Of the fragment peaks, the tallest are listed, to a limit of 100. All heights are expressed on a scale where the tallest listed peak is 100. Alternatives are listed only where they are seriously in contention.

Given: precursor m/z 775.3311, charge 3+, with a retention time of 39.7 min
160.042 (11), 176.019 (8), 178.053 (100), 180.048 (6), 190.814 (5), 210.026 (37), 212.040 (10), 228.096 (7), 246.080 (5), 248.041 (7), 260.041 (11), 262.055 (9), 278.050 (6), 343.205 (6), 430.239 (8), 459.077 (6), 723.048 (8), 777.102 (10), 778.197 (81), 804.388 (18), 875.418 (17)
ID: EPDEGDSSASASASASASESASAPR
Posterior probability: 60%
Peak assignments:
804.388: y8
875.418: y9
430.239: y4
343.205: y3

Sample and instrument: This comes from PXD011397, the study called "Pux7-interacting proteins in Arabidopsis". Derived from Arabidopsis thaliana. Liquid-grown seedlings; GFP-Trap immunoprecipitation, glycine elution; urea denaturation, reduction, chloroacetamide alkylation, trypsin digestion, C18 tip desalting; nanoLC C18 2 h gradient, Q Exactive Plus positive ESI, data-dependent top-10 HCD. The sample: material: seedlings; medium: liquid GM medium; extract: GFP-Trap pull-down eluate. Enzymatic digestion was performed using trypsin. Fragmentation method: HCD.